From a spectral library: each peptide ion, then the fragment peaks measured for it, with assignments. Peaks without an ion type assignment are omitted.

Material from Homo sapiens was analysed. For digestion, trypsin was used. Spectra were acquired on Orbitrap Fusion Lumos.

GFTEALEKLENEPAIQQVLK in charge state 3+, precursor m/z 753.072
157.134	8	internal AL-CO
169.097	7	internal PA
177.101	57	a2
185.127	8	internal AL
203.102	8	internal TE-CO
205.097	16	b2
213.087	8	internal TE-H2O
231.095	9	internal TE
242.151	9	internal IQ
260.197	13	y2
288.132	19	b3-H2O
302.135	10	internal TEA
306.148	9	b3
359.261	9	y3
417.181	11	b4-H2O
448.782	25	y8^2+
488.211	8	b5-H2O
538.299	14	internal PAIQQ
598.365	11	y5-NH3
615.383	17	y5
728.462	18	y6
755.432	9	y13^2+
799.498	28	y7
896.556	100	y8
1025.591	14	y9
1118.560	12	b10
1268.681	10	y11
Certainty: 99%

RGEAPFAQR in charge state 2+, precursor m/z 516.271
101.071	4	Imm-Q
112.087	6	Imm-R-NH3
120.081	3	Imm-F
157.108	13	y1-H2O
158.092	7	y1-NH3
175.119	61	y1
200.104	5	internal AQ
256.134	3	b5^2+
286.151	10	y2-NH3
315.178	4	a3
326.145	3	b3-NH3
343.173	12	b3
355.160	4	internal GEAP
357.188	6	y3-NH3
365.187	4	b7^2+
414.209	18	b4
507.266	8	parent-H2O^2+
507.759	100	parent-NH3^2+
601.309	4	y5-NH3
618.334	14	y5
630.336	9	a6
641.305	6	b6-NH3
658.328	27	b6
689.372	23	y6
701.371	9	a7
712.334	5	b7-NH3
729.364	29	b7
818.416	6	y7
829.428	15	a8
840.396	4	b8-NH3
857.422	31	b8
875.432	30	y8
Certainty: 99%

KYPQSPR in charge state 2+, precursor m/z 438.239
101.107	2	a1
136.075	6	Imm-Y
175.118	4	y1
226.117	4	internal PQ
244.139	1	y4^2+
255.144	2	y2-NH3
272.173	2	y2
274.154	3	b2-H2O
275.140	4	b2-NH3
284.149	1	y5-NH3^2+
292.164	7	b2
292.661	20	y5^2+
313.151	2	internal PQS
342.175	2	y3-NH3
359.204	4	y3
374.194	1	y6^2+
487.261	5	y4
566.306	1	y5-H2O
567.291	3	y5-NH3
584.315	100	y5
747.378	18	y6
Certainty: 99%

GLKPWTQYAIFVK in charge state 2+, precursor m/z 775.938
130.086	8	y1-NH3
136.076	6	Imm-Y
143.118	12	a2
147.113	19	y1
159.092	6	Imm-W
246.182	14	y2
256.146	9	internal PW-CO
281.196	7	b3-H2O
284.141	17	internal PW
385.189	9	internal PWT
393.252	17	y3
464.216	5	internal TQYA
506.335	8	y4
513.249	12	internal PWTQ
577.371	6	y5
626.844	10	y10^2+
690.886	11	y11^2+
691.393	14	y11^2+ 13C
740.433	10	y6
868.495	7	y7
969.538	25	y8
1045.533	9	b9
1155.617	13	y9
1158.623	9	b10
1234.675	7	y10-H2O
1252.671	100	y10
Certainty: 99%

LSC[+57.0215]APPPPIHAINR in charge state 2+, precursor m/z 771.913
133.042	8	Imm-C(cam)
141.102	1	internal AP-CO
167.117	3	internal PP-CO
169.096	2	internal AP
173.128	2	a2
175.118	3	y1
195.112	6	internal PP
201.122	5	b2
204.079	4	internal C[+57.0215]A-CO
232.075	4	internal C[+57.0215]A
248.069	2	internal SC[+57.0215]
319.106	4	internal SC[+57.0215]A
343.142	19	b3-H2O
361.153	9	b3
404.195	2	a4
410.742	5	y7^2+
432.191	4	b4
459.269	32	y8^2+
473.283	3	y4
507.796	27	y9^2+
556.322	48	y10^2+
610.340	6	y5
820.479	13	y7
900.504	4	y8-NH3
917.531	34	y8
997.561	3	y9-NH3
1014.583	51	y9
1094.605	6	y10-NH3
1111.637	100	y10
1182.674	9	y11
1342.707	1	y12
Certainty: 99%

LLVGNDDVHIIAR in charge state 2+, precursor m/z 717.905
175.118	33	y1
199.180	63	a2
227.175	65	b2
246.154	14	y2
359.242	15	y3
472.323	20	y4
555.286	28	y10^2+
604.822	44	y11^2+
609.385	34	y5
708.446	19	y6
823.488	12	y7
938.501	19	y8
1052.538	16	y9
1109.565	100	y10
1208.630	60	y11
Certainty: 99%